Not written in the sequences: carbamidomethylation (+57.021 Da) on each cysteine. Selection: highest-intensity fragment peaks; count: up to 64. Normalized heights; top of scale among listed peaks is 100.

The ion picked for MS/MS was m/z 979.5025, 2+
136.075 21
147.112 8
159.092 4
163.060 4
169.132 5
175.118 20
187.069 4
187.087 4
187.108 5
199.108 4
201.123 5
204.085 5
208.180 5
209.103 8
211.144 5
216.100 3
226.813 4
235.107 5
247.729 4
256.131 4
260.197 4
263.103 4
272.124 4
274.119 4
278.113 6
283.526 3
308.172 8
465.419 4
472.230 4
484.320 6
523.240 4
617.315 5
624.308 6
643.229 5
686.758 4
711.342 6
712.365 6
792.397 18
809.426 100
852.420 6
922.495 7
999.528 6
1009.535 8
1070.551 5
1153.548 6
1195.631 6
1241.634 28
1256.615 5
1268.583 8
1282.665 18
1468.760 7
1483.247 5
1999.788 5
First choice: STTSLSVSWSIPPPQQSR (0.90)
Precursor error: -0.0 ppm | Share of listed intensity explained: 49% | From protein: Ephrin type-A receptor 2 (EPHA2, P29317)
Ions assigned:
m/z 809.426: y7
m/z 175.118: y1
m/z 1282.665: y11
m/z 792.397: y7-17
m/z 1009.535: y9
m/z 1468.760: y13
m/z 922.495: y8
m/z 712.365: y6
m/z 1195.631: y10
m/z 211.144: internal-IP
m/z 187.108: internal-SV
m/z 201.123: internal-SL
m/z 274.119: internal-SW
m/z 272.124: b3-18
m/z 159.092: imm(W)
m/z 216.100: internal-QS

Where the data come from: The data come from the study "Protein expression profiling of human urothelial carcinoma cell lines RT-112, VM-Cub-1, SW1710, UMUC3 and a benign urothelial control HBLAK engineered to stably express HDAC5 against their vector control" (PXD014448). The biological material was derived from Homo sapiens. Cells lysed in urea/thiourea/CHAPS buffer, proteins stacked in acrylamide gel, in-gel trypsin digestion; label-free LC-MS on Ultimate 3000 RSLC with 2 h gradient and Q Exactive Plus, data-dependent top10; MaxQuant LFQ. Cleaved with trypsin. The fragments were produced by HCD.